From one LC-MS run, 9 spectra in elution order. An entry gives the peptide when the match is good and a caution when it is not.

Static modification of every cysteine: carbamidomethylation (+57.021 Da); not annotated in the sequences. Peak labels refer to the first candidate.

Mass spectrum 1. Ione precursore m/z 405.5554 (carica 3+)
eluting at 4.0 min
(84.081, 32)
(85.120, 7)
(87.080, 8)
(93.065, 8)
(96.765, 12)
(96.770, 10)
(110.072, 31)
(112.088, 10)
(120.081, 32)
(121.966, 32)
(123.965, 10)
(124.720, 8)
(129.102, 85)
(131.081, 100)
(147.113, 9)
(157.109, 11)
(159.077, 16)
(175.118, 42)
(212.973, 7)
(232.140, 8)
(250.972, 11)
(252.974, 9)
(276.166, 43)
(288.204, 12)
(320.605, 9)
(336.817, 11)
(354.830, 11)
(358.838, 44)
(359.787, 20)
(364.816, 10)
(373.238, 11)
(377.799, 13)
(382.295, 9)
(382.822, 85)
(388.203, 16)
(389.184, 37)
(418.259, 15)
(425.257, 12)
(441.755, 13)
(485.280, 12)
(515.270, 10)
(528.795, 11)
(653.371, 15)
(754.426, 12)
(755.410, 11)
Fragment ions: Imm-K-NH3 at 84.081; Imm-H at 110.072; Imm-R-NH3 at 112.088; a2 at 131.081; y1-H2O at 157.109; b2 at 159.077; y1 at 175.118; y2 at 288.204; y3 at 425.257; y7(2+) at 441.755; y8(2+) at 485.280; y9(2+) at 528.795; y5 at 653.371; y6 at 754.426
Match: SASSKTEVHIR, probability 0.99
Chemical formula: C50H87N17O18
Bonds covered: 8 of 10
From protein: Cytosol aminopeptidase (Lap3, Q68FS4)
Stretches of unproven order: S1-A2, E7-V8

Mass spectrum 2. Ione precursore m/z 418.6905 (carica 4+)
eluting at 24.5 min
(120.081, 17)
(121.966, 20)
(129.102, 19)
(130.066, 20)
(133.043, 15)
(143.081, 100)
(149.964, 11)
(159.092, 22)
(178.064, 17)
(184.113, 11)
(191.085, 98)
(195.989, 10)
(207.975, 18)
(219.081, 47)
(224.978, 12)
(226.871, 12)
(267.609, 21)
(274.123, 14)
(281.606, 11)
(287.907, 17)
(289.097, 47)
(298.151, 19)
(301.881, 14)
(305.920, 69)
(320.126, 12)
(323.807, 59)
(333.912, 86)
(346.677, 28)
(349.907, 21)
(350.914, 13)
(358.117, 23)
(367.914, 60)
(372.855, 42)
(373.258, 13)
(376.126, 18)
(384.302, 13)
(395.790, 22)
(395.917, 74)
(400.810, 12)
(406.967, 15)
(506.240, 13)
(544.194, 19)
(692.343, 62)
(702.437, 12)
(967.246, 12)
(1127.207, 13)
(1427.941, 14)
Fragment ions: y1-H2O at 129.102; a1 at 133.043; Imm-W at 159.092; b2 at 289.097; y5(2+) at 298.151; int. SMT at 320.126; y6(2+) at 346.677; b3-H2O at 358.117; b3 at 376.126; y9(2+) at 506.240; b4-H2O at 544.194; y6 at 692.343
Match: CQSWVSMTPHSHSK, probability 0.90
Chemical formula: C70H106N22O22S2
Bonds covered: 5 of 13
From protein: Plasminogen (Plg, Q01177)
Stretches of unproven order: C1-Q2, W4-V5, S6-T8, H10-K14

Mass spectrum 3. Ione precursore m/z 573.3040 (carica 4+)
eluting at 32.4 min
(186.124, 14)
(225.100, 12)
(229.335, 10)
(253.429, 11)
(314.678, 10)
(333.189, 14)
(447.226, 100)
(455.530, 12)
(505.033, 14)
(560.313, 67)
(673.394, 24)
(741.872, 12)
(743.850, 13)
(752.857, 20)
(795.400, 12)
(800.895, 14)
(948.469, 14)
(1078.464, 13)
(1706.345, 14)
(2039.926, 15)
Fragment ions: int. GK at 186.124; b2 at 225.100; y3 at 333.189; y4 at 447.226; y5 at 560.313; y6 at 673.394; b15-H2O(2+) at 743.850; b15(2+) at 752.857; b16-NH3(2+) at 800.895; b9 at 948.469
Match: SHTHGSLEVGKQGDAIIINASR, probability 0.90
Chemical formula: C96H160N32O33
Bonds covered: 7 of 21
Stretches of unproven order: S1-H2, T3-V9, G10-A15, A20-R22

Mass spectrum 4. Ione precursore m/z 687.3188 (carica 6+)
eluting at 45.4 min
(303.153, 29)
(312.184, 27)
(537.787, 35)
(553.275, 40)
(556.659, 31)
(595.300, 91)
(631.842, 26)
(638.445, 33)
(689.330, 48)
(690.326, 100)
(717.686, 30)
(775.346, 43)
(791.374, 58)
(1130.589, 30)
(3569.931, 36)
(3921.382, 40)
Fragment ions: y10(2+) at 537.787; y5 at 553.275; y11(2+) at 595.300; y13(2+) at 689.330; y6 at 690.326; b20(3+) at 717.686; y15(2+) at 775.346; y7 at 791.374
Match: TVLGNDGHREVVKEVVTSDDGSDCGDGMDLGLTHSFSGR, probability 0.60

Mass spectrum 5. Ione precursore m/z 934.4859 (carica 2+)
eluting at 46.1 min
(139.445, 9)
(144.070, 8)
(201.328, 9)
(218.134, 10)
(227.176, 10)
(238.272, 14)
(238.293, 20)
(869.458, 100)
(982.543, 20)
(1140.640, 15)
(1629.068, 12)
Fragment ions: b2 at 227.176; y8 at 869.458; y9 at 982.543; y11 at 1140.640
Match: ILEDQESALPAAMVQPR, probability 0.90
Chemical formula: C80H134N22O27S
Bonds covered: 4 of 16
Stretches of unproven order: E3-E6, S7-A8, P10-R17

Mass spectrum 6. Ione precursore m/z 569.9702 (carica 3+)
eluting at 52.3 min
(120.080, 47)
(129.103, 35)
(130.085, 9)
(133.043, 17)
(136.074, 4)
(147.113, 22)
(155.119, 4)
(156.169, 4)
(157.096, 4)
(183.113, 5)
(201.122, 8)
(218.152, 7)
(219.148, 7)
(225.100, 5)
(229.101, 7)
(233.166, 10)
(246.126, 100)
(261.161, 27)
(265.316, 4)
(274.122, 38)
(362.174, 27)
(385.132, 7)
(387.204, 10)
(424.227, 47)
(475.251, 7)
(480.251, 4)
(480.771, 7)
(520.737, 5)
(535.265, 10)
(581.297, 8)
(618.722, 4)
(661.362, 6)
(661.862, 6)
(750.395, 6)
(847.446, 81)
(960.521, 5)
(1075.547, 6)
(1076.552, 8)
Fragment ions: Imm-F at 120.080; a1 at 133.043; int. TV-H2O at 183.113; int. TV at 201.122; int. LF-CO at 233.166; a2 at 246.126; int. LF at 261.161; b2 at 274.122; int. FVD at 362.174; b3 at 387.204; y7(2+) at 424.227; y8(2+) at 480.771; y4 at 535.265; y11(2+) at 661.362; y11(2+) isotope at 661.862; y6 at 750.395; y7 at 847.446; y8 at 960.521; y9 at 1075.547; y9 isotope at 1076.552
Match: CLLFVDIPSKTVCR, probability 0.99
Chemical formula: C75H126N20O21S2
Bonds covered: 7 of 13
From protein: Regucalcin (Rgn, Q03336)
Stretches of unproven order: C1-L2, F4-V5, S9-K10, T11-R14

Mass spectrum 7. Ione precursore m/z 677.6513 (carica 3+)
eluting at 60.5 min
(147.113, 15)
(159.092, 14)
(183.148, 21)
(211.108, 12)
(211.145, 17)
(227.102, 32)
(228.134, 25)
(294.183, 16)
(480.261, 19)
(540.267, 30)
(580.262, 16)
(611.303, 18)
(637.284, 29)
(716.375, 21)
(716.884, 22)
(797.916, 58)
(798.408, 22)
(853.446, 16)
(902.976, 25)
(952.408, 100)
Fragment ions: y1 at 147.113; Imm-W at 159.092; int. PE at 227.102; y2 at 294.183; y3 at 480.261; y8(2+) at 540.267; b4 at 580.262; y4 at 611.303; b5 at 637.284; b8 at 952.408
Match: MREYGISDPEEIMWFK, probability 0.90
Chemical formula: C92H135N21O27S2
Bonds covered: 7 of 15
From protein: Peroxisomal acyl-coenzyme A oxidase 1 (Acox1, P07872)
Stretches of unproven order: M1-Y4, I6-D8, P9-I12

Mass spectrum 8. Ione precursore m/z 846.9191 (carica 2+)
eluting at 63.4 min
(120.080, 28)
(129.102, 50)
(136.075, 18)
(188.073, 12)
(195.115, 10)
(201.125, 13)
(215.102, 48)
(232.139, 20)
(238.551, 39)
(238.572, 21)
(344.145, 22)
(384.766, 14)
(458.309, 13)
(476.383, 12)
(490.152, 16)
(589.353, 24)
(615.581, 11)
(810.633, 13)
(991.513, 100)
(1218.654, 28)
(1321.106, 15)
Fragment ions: int. IS at 201.125; b2 at 215.102; y2 at 232.139; b3 at 344.145; y4 at 458.309; y5 at 589.353; y9 at 991.513; y11 at 1218.654
Match: VDEMNISTVDMILGR, probability 0.99
Chemical formula: C70H121N19O25S2
Bonds covered: 7 of 14
From protein: All-trans-retinol dehydrogenase [NAD(+)] ADH4 (Adh4, Q64563)
Stretches of unproven order: V1-D2, N5-I6, S7-D10, G14-R15

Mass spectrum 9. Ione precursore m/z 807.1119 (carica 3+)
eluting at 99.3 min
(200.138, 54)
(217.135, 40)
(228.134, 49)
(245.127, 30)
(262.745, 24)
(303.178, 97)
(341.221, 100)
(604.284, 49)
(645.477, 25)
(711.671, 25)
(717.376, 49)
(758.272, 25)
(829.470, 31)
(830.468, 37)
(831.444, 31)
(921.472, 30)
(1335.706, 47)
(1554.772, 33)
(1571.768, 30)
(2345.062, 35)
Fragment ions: a2 at 200.138; b2 at 228.134; y2 at 303.178; b3 at 341.221; y4 at 604.284; y5 at 717.376; b7 at 829.470; y6 at 830.468
Match: NLLIFEVQQPFLFLLWDQR, probability 0.90
Chemical formula: C118H175N27O28
Bonds covered: 7 of 18
From protein: Plasma protease C1 inhibitor (Serping1, Q6P734)
Stretches of unproven order: N1-L2, I4-V7, Q8-F13, W16-D17, Q18-R19

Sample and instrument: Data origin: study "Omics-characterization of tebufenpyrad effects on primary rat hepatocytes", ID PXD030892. The origin of the sample is Rattus norvegicus. Sample conditions: treatment: vehicle (DMSO); dose: 0 µM (1% DMSO); time: 24 h. Enzymatic digestion was performed using trypsin. Data were collected on Q Exactive.